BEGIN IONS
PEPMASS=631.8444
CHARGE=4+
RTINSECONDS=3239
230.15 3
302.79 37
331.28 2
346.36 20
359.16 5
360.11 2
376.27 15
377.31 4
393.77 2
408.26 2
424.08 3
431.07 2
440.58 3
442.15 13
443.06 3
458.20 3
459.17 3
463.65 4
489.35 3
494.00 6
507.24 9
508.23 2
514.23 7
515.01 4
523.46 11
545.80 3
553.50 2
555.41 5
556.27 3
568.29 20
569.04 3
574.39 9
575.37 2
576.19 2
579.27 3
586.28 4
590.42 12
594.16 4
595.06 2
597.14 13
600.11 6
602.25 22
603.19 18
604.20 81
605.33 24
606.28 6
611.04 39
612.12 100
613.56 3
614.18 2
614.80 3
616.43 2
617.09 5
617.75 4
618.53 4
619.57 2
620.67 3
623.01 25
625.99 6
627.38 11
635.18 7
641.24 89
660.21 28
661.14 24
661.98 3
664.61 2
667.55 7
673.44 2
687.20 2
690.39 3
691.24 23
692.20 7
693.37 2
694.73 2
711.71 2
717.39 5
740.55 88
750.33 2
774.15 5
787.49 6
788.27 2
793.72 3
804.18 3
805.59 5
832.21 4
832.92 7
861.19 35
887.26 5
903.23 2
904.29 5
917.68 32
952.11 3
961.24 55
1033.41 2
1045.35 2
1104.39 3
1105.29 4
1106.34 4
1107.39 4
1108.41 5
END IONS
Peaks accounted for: 376.27 y1 +K(tmt), 507.24 y2 +M, 604.20 y3 +P, 302.79 y3²⁺, 691.24 y4 +S, 346.36 y4²⁺, 523.46 y8²⁺, 611.04 b7²⁺, 660.21 b8²⁺ +V, 740.55 b9²⁺ +C(cam), 917.68 b13²⁺, 961.24 b14²⁺ +S, 861.19 y6 or b12²⁺, 627.38 p-H2O⁴⁺, 377.31 y1+i, 508.23 y2+i, 605.33 y3+i, 692.20 y4+i
Peptide matches:
#1 (tmt)-K(tmt)LDSTGC(cam)VC(cam)PSGLSPMK(tmt) (prob. 99%)
Modified residues: a TMT 6/10/11-plex tag on the N-terminus, a TMT 6/10/11-plex tag on K1, carbamidomethylation on C7, carbamidomethylation on C9 and a TMT 6/10/11-plex tag on K17; Theoretical neutral mass: 2523.3468 Da; Precursor mass error: +0.7 ppm; Explained intensity: 47%; Protein match: Astrotactin-1 (Astn1, Q61137); Measured neutral mass: 2523.348 Da; Stretches of unproven order: K1-C7, P10-L13

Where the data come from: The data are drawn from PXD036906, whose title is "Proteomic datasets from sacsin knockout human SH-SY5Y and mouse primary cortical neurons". The sample derives from Mus musculus. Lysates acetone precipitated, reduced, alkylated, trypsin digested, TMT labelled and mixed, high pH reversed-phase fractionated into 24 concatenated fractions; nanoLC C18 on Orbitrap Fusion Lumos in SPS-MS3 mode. The proteins were cleaved with trypsin. The peptide ions were fragmented by CID. Fragment masses are of low resolution, good to about 0.5 m/z.